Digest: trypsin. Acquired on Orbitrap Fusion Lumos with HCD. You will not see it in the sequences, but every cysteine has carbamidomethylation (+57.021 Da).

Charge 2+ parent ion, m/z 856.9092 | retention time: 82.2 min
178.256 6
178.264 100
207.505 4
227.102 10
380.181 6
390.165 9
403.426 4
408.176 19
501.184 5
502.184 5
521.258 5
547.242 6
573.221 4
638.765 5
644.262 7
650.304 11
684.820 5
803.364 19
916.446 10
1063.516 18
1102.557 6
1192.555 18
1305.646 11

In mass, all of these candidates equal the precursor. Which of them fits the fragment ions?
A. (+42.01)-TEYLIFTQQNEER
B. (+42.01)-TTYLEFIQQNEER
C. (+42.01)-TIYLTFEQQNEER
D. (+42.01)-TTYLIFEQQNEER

Pick B, (+42.01)-TTYLEFIQQNEER. Matched fragment ions of the b and y series: 2 for A, 9 for B, 2 for C and 6 for D.

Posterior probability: 99%
Ion assignments: 547.242 is y4; 803.364 is y6 +QQ; 916.446 is y7 +I; 1063.516 is y8 +F; 1192.555 is y9 +E; 1305.646 is y10 +L; 408.176 is b3 +(+42.01)-TTY; 521.258 is b4 +L; 650.304 is b5 +E; 227.102 is b2-H2O; 390.165 is b3-H2O; 380.181 is a3